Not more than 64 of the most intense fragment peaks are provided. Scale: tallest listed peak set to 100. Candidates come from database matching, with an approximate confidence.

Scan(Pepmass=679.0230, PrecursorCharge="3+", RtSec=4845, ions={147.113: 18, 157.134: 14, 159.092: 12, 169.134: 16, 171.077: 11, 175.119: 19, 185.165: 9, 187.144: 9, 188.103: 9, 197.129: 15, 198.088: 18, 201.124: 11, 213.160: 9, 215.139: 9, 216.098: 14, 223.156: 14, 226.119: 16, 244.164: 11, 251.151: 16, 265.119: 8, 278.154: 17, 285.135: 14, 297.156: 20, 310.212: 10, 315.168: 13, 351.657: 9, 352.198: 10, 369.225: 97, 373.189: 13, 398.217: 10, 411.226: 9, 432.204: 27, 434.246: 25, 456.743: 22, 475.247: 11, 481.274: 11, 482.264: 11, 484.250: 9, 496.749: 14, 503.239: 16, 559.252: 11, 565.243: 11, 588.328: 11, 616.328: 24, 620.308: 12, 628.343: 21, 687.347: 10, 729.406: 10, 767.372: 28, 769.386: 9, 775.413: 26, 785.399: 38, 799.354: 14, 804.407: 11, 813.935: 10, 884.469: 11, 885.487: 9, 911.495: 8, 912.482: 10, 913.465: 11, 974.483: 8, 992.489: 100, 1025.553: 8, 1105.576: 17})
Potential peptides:
1. QSVLAFFHLPQFADGVMK | 0.99
Chemical formula: C96H143N23O24S
Monoisotopic mass: 2034.0397 Da
Mass error: +3.7 ppm
Bond coverage: 10 of 17
Precursor neutral mass: 2034.047 Da
Order not shown by the fragments: Q1-S2, A5-H8, P10-Q11, A13-D14, G15-V16
Fragment ions: 992.489 (y9) | 767.372 (y7) | 432.204 (FFH internal) | 775.413 (b7-18) | 434.246 (y4) | 456.743 (b8-18^2+) | 628.343 (b6-18) | 297.156 (b3-18) | 198.088 (b2-18) | 147.113 (y1) | 278.154 (y2) | 1105.576 (y10) | 503.239 (AFFH internal) | 251.151 (HL internal) | 226.119 (PQ internal) | 496.749 (y9^2+) | 223.156 (HL-28 internal) | 216.098 (b2) | 285.135 (FH internal) | 315.168 (b3) | 373.189 (PQF internal) | 620.308 (y6) | 559.252 (PQFAD internal) | 804.407 (y14^2+) | 481.274 (b5-18) | 913.465 (b8-17) | 482.264 (b5-17) | 398.217 (FHL internal) | 912.482 (b8-18) | 213.160 (VL internal) | 411.226 (b4-17) | 185.165 (VL-28 internal) | 188.103 (a2) | 974.483 (y9-18) | 1025.553 (b9-18)

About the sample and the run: The protease used was trypsin. Dissociation method: HCD.